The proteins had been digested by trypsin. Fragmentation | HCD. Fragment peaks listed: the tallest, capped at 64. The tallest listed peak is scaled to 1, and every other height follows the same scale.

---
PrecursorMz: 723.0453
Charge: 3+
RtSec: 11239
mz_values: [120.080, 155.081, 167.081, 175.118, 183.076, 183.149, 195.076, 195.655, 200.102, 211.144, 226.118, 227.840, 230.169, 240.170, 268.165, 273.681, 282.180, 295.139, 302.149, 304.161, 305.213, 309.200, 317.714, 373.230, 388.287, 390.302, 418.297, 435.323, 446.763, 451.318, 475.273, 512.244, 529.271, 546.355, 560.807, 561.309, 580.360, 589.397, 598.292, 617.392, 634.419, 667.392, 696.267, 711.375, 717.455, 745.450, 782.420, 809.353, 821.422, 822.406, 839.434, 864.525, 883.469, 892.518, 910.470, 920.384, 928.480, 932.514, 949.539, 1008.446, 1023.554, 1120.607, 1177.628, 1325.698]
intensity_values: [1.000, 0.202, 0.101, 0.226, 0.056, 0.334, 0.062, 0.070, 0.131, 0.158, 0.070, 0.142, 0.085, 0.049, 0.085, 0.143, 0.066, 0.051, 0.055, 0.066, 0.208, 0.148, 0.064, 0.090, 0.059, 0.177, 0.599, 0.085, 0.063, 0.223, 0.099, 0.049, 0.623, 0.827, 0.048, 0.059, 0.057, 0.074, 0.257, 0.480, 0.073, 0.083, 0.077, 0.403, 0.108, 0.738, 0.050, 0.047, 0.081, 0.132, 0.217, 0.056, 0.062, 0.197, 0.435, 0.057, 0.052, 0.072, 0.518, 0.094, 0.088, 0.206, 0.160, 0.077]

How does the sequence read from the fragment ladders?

Since the precursor at m/z 723.0453 has charge 3+, its neutral mass is 2166.114 Da.

y ions: C-terminus first, starting mass water plus a proton (19.018):
y1 175.118: +156.100 = R
y2 304.161: +129.043 = E
y4 529.271: +225.110 = maybe P + Q; order not shown
y5 696.267: +166.996 = S(+79.97)
y6 809.353: +113.086 = L/I
y8 1008.446: +199.093 = maybe A + Q; order not shown
Subtract the last y ion from the whole peptide (MH+): 1158.68 = a gap, left open

In the b series, reading runs from the N-terminus and begins at a proton (1.007):
b1 418.297: +417.290 = L/I with the terminal +304.21
b2 546.355: +128.058 = Q
b3 617.392: +71.037 = A
b4 745.450: +128.058 = Q
b5 892.518: +147.068 = F
b6 949.539: +57.021 = G

Across the two ladders, b 949.539 to the complement of y 1008.446: 210.14 = maybe L/I + P; order not shown

Together the steps give (+304.21)-LQAQFG(210.14 Da)(199.093 Da)LS(+79.97)(225.110 Da)ER, with each open stretch written as its mass. L is written for L/I.

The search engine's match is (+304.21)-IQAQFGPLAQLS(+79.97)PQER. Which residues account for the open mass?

210.14 = PL (calculated 210.137)
199.093 = AQ (calculated 199.096)
225.110 = PQ (calculated 225.111)
Calculated mass 2166.116 Da; observed 2166.114 Da.

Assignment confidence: very high, 99%
Marked peaks: immonium F 120.080 | b2 546.355 | b4 745.450 | y4 529.271 | b1 418.297 | b6 949.539 | b3 617.392 | y8-H3PO4 910.470 | y6-H3PO4 711.375 | int. PL-CO 183.149 | y5-H3PO4 598.292 | y1 175.118 | y7-H3PO4 839.434 | tag ion 305.213 | y10-H3PO4 1120.607 | int. GP 155.081 | b5 892.518 | a1 390.302 | y11-H3PO4 1177.628 | int. PL 211.144 | int. QA 200.102 | a4 717.455 | y8 1008.446 | y9-H3PO4 1023.554 | int. GPL 268.165 | y5 696.267 | a3 589.397 | b6-NH3 932.514 | int. PQ 226.118 | int. PLA 282.180 | y2 304.161 | y10-H3PO4++ M+1 561.309 | y7-NH3 920.384 | a5 864.525 | int. FGP 302.149 | y4-NH3 512.244 | y10-H3PO4++ 560.807 | y6 809.353